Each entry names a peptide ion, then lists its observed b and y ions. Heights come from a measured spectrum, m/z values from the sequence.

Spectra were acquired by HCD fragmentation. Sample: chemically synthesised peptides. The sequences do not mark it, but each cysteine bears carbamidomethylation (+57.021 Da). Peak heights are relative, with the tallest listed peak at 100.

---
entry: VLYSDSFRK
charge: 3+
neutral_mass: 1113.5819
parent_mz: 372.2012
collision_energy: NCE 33
masses: [147.113, 213.160, 269.161, 303.214, 326.674, 370.190, 450.282, 451.722, 537.314, 652.341, 739.373, 902.437]
heights: [2, 6, 6, 4, 2, 9, 8, 6, 50, 36, 100, 18]
assignment: ["y1", "b2", "y4++", "y2", "y5++", "y6++", "y3", "y7++", "y4", "y5", "y6", "y7"]

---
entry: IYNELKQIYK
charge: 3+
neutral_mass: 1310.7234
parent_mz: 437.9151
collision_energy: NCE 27
masses: [147.113, 277.155, 310.176, 340.211, 391.198, 396.753, 423.260, 461.274, 518.295, 520.240, 551.319, 599.827, 633.324, 679.414, 792.498, 889.478, 921.540, 1035.583]
heights: [8, 4, 8, 1, 1, 3, 2, 3, 34, 2, 5, 100, 1, 7, 9, 5, 7, 2]
assignment: ["y1", "b2", "y2", "y5++", "b3", "y6++", "y3", "y7++", "y8++", "b4", "y4", "y9++", "b5", "y5", "y6", "b7", "y7", "y8"]

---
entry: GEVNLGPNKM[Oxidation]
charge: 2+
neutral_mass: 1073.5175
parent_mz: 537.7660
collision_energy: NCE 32
masses: [166.053, 187.071, 286.140, 294.148, 400.183, 408.191, 505.244, 513.267, 562.265, 675.349, 789.392, 888.461]
heights: [22, 47, 15, 20, 10, 5, 45, 9, 100, 31, 32, 8]
assignment: ["y1", "b2", "b3", "y2", "b4", "y3", "y4", "b5", "y5", "y6", "y7", "y8"]

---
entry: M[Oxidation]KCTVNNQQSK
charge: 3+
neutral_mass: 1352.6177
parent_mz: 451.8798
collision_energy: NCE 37
masses: [147.113, 234.145, 276.138, 436.168, 490.262, 537.216, 604.305, 718.348]
heights: [100, 68, 82, 45, 24, 71, 71, 76]
assignment: ["y1", "y2", "b2", "b3", "y4", "b4", "y5", "y6"]

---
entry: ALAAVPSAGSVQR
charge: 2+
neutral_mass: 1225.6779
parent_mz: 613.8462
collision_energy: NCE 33
masses: [175.119, 185.128, 256.166, 303.178, 327.203, 401.214, 402.246, 426.271, 450.749, 489.278, 546.299, 617.337, 704.369, 801.421, 900.490, 971.527, 1042.564]
heights: [2, 11, 28, 1, 29, 10, 1, 5, 1, 1, 2, 2, 4, 100, 7, 4, 4]
assignment: ["y1", "b2", "b3", "y2", "b4", "y8++", "y3", "b5", "y9++", "y4", "y5", "y6", "y7", "y8", "y9", "y10", "y11"]

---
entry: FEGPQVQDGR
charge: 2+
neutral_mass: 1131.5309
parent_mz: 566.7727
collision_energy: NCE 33
masses: [175.119, 232.140, 277.118, 334.140, 347.167, 351.680, 400.206, 428.717, 475.226, 493.239, 559.251, 574.294, 658.320, 702.353, 786.378, 799.406, 856.427, 985.470]
heights: [6, 44, 33, 9, 27, 2, 46, 31, 59, 6, 1, 50, 2, 22, 1, 25, 100, 9]
assignment: ["y1", "y2", "b2", "b3", "y3", "y6++", "y7++", "y8++", "y4", "y9++", "b5", "y5", "b6", "y6", "b7", "y7", "y8", "y9"]

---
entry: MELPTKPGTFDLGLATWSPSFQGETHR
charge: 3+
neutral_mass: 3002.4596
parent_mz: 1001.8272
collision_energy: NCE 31
masses: [175.119, 261.090, 312.178, 374.174, 413.226, 471.227, 529.754, 542.268, 573.270, 599.290, 609.297, 694.350, 700.370, 716.834, 727.348, 750.892, 786.411, 874.417, 955.492, 961.449, 973.490, 1058.501, 1145.533, 1152.556, 1217.587, 1315.654, 1330.671, 1331.613, 1387.693, 1432.660, 1503.698, 1571.814, 1672.861]
heights: [15, 73, 6, 22, 13, 3, 30, 3, 14, 23, 4, 12, 3, 3, 13, 3, 3, 9, 5, 10, 3, 100, 61, 6, 10, 3, 3, 30, 11, 22, 10, 5, 3]
assignment: ["y1", "b2", "y2", "b3", "y3", "b4", "y9++", "y4", "y10++", "y5", "b11++", "b13++", "b6", "y12++", "y6", "b14++", "b15++", "y7", "b9", "y8", "b18++", "y9", "y10", "y21++", "b11", "y24++", "b12", "y11", "b13", "y12", "y13", "b15", "b16"]

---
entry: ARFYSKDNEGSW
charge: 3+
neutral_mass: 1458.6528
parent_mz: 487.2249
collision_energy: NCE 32
masses: [205.097, 228.146, 292.129, 375.214, 434.719, 491.741, 538.277, 556.262, 584.773, 625.309, 753.404, 868.431, 982.474]
heights: [100, 26, 28, 23, 19, 22, 69, 15, 18, 76, 19, 26, 6]
assignment: ["y1", "b2", "y2", "b3", "b7++", "b8++", "b4", "b9++", "b10++", "b5", "b6", "b7", "b8"]

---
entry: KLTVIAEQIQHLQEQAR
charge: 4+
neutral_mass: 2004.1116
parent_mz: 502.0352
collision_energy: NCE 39
masses: [175.119, 242.186, 246.156, 343.234, 374.215, 441.233, 442.302, 503.257, 505.262, 555.386, 561.804, 587.328, 625.834, 626.424, 631.316, 690.355, 725.873, 744.400, 755.466, 881.459, 1009.517, 1122.601]
heights: [92, 17, 29, 11, 27, 59, 87, 44, 10, 43, 21, 5, 8, 25, 92, 13, 12, 100, 6, 76, 40, 12]
assignment: ["y1", "b2", "y2", "b3", "y3", "y7++", "b4", "y4", "y8++", "b5", "y9++", "b15+++", "y10++", "b6", "y5", "y11++", "y12++", "y6", "b7", "y7", "y8", "y9"]